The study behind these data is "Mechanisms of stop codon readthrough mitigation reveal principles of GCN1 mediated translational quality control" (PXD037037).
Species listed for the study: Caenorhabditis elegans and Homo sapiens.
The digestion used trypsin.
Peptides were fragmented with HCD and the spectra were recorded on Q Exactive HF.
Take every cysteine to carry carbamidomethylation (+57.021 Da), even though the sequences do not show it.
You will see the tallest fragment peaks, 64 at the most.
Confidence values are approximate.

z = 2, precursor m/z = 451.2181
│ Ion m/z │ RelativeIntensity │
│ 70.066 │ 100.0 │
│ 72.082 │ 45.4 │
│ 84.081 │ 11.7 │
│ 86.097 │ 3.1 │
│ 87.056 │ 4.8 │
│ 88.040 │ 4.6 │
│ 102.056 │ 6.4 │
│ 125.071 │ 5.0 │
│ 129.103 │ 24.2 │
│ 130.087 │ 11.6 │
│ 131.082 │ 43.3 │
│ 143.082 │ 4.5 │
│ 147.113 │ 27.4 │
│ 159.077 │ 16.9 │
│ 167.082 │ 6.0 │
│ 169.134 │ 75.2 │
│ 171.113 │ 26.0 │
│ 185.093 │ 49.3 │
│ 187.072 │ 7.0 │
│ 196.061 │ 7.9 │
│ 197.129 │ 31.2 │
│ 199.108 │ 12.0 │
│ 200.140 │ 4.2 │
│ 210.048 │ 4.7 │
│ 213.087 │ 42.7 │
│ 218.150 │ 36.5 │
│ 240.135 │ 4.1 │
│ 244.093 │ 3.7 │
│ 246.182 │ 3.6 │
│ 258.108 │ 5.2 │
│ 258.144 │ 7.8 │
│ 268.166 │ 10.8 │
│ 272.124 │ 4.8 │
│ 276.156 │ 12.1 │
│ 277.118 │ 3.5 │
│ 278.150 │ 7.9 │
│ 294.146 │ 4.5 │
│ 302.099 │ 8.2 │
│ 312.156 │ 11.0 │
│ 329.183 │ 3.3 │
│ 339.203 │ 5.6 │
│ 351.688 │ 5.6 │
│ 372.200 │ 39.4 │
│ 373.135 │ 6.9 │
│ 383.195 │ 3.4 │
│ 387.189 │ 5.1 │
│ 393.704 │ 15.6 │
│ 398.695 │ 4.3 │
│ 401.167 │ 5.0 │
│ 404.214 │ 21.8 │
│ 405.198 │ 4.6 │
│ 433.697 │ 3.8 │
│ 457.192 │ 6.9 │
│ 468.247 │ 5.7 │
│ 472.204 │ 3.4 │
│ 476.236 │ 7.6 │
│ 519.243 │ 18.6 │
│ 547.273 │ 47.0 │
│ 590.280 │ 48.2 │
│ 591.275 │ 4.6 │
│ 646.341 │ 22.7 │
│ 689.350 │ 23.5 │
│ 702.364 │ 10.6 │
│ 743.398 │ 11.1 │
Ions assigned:
| m/z | ion |
|---|---|
| 70.066 | imm P |
| 72.082 | imm V |
| 84.081 | imm K-NH3 |
| 88.040 | a1 |
| 102.056 | imm E |
| 129.103 | y1-H2O |
| 130.087 | y1-NH3 |
| 147.113 | y1 |
| 169.134 | internal PV-CO |
| 171.113 | internal VA |
| 185.093 | a2 |
| 187.072 | internal AD |
| 197.129 | internal PV |
| 200.140 | y2-H2O |
| 213.087 | b2 |
| 218.150 | y2 |
| 244.093 | internal ADG |
| 258.108 | internal GEA |
| 268.166 | internal PVA |
| 294.146 | b3-H2O |
| 302.099 | internal DGE |
| 312.156 | b3 |
| 329.183 | y3-H2O |
| 373.135 | internal ADGE |
| 383.195 | b4 |
| 387.189 | y4-NH3 |
| 393.704 | y8++ |
| 404.214 | y4 |
| 519.243 | y5 |
| 590.280 | y6 |
| 689.350 | y7 |
Match: DPVADGEAK [99%]
Formula: C37H60N10O16; Monoisotopic mass: 900.4189 Da; Matched intensity: 67%; From protein: V-type proton ATPase catalytic subunit A (vha-13, Q9XW92); Precursor neutral mass: 900.422 Da; Order not shown by the fragments: G6-E7
Probable second peptide in the scan: SAPVAAEEK/2 at m/z 451.24, with b2 159.077, y2 276.156, y3 405.198, y4 476.236, y5 547.273, y6 646.341, y7 743.398